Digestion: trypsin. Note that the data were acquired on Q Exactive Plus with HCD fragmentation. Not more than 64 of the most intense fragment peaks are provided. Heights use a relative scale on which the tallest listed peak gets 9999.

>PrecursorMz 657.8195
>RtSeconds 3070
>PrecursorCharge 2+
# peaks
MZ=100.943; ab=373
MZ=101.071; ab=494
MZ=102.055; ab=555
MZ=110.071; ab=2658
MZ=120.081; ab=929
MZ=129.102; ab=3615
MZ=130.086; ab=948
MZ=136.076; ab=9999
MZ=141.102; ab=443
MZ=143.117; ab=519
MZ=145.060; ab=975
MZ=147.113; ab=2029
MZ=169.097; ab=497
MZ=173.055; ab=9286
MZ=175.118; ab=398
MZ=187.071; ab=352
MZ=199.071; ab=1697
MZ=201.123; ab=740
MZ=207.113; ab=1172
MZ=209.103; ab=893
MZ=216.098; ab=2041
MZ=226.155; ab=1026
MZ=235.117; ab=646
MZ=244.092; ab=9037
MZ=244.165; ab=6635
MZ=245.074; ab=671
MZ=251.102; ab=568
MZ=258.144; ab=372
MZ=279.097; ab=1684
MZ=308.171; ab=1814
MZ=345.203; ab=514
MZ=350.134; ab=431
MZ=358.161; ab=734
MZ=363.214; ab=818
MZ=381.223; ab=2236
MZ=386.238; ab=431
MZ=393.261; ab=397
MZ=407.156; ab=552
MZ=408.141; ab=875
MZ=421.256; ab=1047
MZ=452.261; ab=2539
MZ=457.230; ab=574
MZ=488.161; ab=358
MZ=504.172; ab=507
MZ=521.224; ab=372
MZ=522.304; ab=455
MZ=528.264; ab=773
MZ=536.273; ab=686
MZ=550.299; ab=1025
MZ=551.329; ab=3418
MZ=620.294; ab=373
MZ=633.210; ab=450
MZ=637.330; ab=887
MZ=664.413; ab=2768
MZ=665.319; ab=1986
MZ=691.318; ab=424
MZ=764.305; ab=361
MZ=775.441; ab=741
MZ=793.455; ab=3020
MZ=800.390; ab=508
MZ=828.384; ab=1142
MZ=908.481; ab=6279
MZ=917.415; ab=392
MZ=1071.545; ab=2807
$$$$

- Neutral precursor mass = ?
  1313.624 Da, calculated as (m/z − 1.00728) × 2.

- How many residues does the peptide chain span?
  The peptide is 12 residues long.

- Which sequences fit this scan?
  DGAYDELVAHPK (firm)

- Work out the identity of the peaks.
  imm. E 102.055; imm. H 110.071; y1-18 129.102; y1-17 130.086; imm. Y 136.076; a2 145.060; y1 147.113; b2 173.055; int AH 209.103; a3 216.098; y2-18 226.155; int HP 235.117; b3 244.092; y2 244.165; int DE 245.074; int YD-28 251.102; int YD 279.097; int VAH 308.171; int AYD 350.134; int DEL 358.161; y3-18 363.214; y3 381.223; b4 407.156; int YDE 408.141; int LVAH 421.256; y4 452.261; int DELV 457.230; b5-18 504.172; int YDEL 521.224; y9^2+ 536.273; y5 551.329; b6-18 633.210; y6 664.413; b7 764.305; y7-18 775.441; y7 793.455; y8 908.481; y9 1071.545

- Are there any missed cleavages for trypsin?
  Missed cleavages: none.

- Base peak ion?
  m/z: 136.076 | Ion: imm. Y | Description: the immonium ion of tyrosine